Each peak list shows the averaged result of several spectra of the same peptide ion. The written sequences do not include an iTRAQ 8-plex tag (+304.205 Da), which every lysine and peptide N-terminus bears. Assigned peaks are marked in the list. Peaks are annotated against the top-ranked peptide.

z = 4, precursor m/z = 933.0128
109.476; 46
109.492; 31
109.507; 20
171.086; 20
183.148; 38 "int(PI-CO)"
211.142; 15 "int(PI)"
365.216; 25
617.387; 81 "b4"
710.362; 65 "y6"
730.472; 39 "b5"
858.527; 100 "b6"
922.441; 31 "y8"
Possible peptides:
1. AGLALQPIATALFANSPFTEGKPN[+0.9840]GFLSMR: 0.60

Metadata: The sample was prepared from Arabidopsis thaliana. Ion dissociation was performed by HCD.